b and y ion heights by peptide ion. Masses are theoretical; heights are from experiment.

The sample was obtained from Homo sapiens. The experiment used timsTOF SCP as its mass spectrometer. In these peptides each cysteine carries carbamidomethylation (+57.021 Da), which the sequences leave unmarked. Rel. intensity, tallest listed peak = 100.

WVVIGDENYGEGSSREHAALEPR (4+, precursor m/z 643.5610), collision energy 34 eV
272.1717 42 y2
286.1550 36 b2
385.2234 41 b3
461.7407 52 y8²⁺
514.2984 19 y4
585.3355 41 y5
626.8233 47 y11²⁺
655.3340 100 y12²⁺
656.3726 29 y6
670.3559 44 b6
719.8553 31 y13²⁺
748.3660 42 y14²⁺
799.3985 18 b7
829.8977 41 y15²⁺
886.9192 31 y16²⁺
913.4414 26 b8
951.4404 37 y17²⁺
1037.4647 58 y19²⁺

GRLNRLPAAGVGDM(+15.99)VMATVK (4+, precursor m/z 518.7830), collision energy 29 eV
299.1826 4 b5²⁺
347.2289 52 y3
418.2660 69 y4
439.7696 51 b8²⁺
475.2881 97 b9²⁺
503.7989 62 b10²⁺
549.3065 25 y5
553.3331 51 b11²⁺
581.8438 68 b12²⁺
639.3573 100 b13²⁺
648.3749 37 y6
710.4420 31 b6
712.8750 42 b14²⁺
795.4103 8 y7
807.4948 21 b7
967.4587 39 y9

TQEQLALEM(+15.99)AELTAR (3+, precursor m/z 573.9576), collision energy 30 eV
330.6874 49 y6²⁺
347.2037 100 y3
359.1561 56 b3
404.2051 62 y7²⁺
460.2878 84 y4
487.2147 74 b4
525.2684 12 y9²⁺
589.3304 94 y5
600.2988 6 b5
660.3675 64 y6
671.3359 58 b6
784.4199 24 b7
807.4029 94 y7
913.4625 24 b8
936.4455 27 y8
1049.5295 33 y9
1120.5667 18 y10

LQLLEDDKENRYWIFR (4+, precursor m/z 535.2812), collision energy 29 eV
355.2340 59 b3
435.2714 60 y3
527.7827 77 y7²⁺
592.3040 82 y8²⁺
621.3508 7 y4
656.3515 80 y9²⁺
713.8649 87 y10²⁺
771.3784 100 y11²⁺
784.4141 28 y5
835.8997 95 y12²⁺
892.4418 75 y13²⁺

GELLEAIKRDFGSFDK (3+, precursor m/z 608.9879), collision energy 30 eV
262.1397 96 y2
300.1554 49 b3
409.2082 55 y3
486.2327 70 y8²⁺
550.2802 56 y9²⁺
553.2617 75 y5
642.3408 73 y11²⁺
700.3301 39 y6
706.8621 79 y12²⁺
726.4033 47 b7
763.4041 100 y13²⁺
815.3570 61 y7
819.9461 63 y14²⁺
971.4581 52 y8

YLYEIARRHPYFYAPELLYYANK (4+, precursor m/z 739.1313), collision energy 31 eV
261.1557 35 y2
277.1547 62 b2
332.1928 38 y3
386.2054 66 y6²⁺
440.2180 33 b3
442.7475 83 y7²⁺
495.2562 52 y4
533.2957 67 b8²⁺
555.7951 100 y9²⁺
569.2606 34 b4
658.3195 78 y5
771.4036 47 y6
805.4174 41 b12²⁺
884.4876 66 y7
886.9490 52 b13²⁺
909.4829 23 b7
922.4676 28 b14²⁺
1013.5302 56 y8
1023.0176 47 y16²⁺
1035.5153 48 b16²⁺
1092.0573 43 b17²⁺
1110.5830 18 y9

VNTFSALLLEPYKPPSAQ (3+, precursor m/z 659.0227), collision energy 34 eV
315.1663 38 b3
402.1983 50 y4
444.2347 75 y8²⁺
499.2511 50 y5
508.7560 50 y9²⁺
549.2667 11 b5
620.3038 25 b6
627.3461 34 y6
733.3879 41 b7
790.4094 39 y7
846.4720 42 b8
887.4622 100 y8
1016.5048 21 y9
1129.5887 32 y10

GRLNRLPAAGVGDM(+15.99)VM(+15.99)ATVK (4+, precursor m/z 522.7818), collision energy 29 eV
246.1812 48 y2
299.1826 100 b5²⁺
347.2289 49 y3
418.2660 48 y4
439.7696 81 b8²⁺
475.2881 93 b9²⁺
503.7989 70 b10²⁺
553.3331 57 b11²⁺
565.3014 40 y5
570.2754 51 y11²⁺
581.8438 62 b12²⁺
639.3573 98 b13²⁺
664.3698 42 y6
712.8750 54 b14²⁺
811.4052 28 y7
983.4536 38 y9
1424.7427 5 b14